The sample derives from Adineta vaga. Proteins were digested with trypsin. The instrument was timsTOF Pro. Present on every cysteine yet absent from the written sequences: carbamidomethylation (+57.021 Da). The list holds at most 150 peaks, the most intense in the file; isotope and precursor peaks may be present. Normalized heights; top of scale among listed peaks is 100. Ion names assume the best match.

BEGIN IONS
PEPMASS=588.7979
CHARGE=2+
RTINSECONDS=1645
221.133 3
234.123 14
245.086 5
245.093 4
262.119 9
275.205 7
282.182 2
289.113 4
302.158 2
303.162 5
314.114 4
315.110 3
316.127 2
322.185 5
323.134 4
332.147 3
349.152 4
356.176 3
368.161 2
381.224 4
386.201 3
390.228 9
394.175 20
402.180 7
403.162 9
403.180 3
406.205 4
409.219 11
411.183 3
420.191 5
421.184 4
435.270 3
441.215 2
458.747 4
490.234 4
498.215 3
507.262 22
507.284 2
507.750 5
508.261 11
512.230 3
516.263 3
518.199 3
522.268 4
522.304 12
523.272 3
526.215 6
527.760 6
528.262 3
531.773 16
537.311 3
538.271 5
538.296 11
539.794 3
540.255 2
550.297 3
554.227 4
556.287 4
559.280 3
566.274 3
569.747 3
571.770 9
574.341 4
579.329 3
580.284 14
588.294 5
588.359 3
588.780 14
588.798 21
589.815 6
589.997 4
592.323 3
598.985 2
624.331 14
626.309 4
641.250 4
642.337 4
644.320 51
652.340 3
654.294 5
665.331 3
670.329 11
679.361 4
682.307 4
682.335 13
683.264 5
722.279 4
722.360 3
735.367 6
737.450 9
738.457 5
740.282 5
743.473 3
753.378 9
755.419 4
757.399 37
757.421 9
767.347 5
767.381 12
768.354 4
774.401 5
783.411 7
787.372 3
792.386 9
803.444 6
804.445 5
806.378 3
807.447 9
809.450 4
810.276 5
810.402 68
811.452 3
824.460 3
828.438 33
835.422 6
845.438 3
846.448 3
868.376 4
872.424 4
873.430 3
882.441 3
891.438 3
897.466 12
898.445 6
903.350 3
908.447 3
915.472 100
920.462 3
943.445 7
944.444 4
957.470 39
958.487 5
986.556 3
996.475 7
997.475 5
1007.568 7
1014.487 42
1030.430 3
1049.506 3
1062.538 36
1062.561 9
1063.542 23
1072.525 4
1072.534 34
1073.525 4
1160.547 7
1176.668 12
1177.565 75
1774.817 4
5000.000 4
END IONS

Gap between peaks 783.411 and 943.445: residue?
The gap comes to 160.034. The residue that fits is cysteine (C) with carbamidomethylation, residue mass 160.031.

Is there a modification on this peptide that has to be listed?
The answer is no.

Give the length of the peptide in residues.
Its length is 10 residues.

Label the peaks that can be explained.
y3 394.175
y4 507.262
y5 644.320
y6 757.399
y7 828.438
y8 915.472
y9 1062.538
y9(2+) 531.773
b2 262.119
b3 349.152
b4 420.191
b6 670.329
b7 783.411
b8 943.445
y4-NH3 490.234
y5-H2O 626.309
y7-NH3(2+) 406.205
y8-H2O 897.466
y8-NH3 898.445
b2-NH3 245.093
b4-H2O 402.180
b4-NH3 403.162
a2 234.123
a6 642.337
a7 755.419
precursor-NH3(2+) 580.284
precursor(2+) 588.798
ALH internal 322.185
SALH internal 409.219
HIC internal 411.183
ALHI internal 435.270
HICS internal 498.215
b4-H2O isotope 403.180
y4 isotope 508.261
b8 isotope 944.444
y9 isotope 1063.542

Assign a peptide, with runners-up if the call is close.
NFSALHICSK
How sure: near certain
Competing matches: none close

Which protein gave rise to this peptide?
Ankyrin (EDS130_LOCUS21676, A0A814RJC1, Adineta ricciae), residues 502 to 511 (not unique: other genes encoding it, 20).

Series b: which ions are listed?
b2, b3, b4, b6, b7 and b8.

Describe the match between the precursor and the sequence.
The calculated m/z is 588.7951, so the error is +4.7 ppm.

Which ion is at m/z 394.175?
m/z 394.175 corresponds to y3, i.e. the last 3 residues (CSK), charge 1+.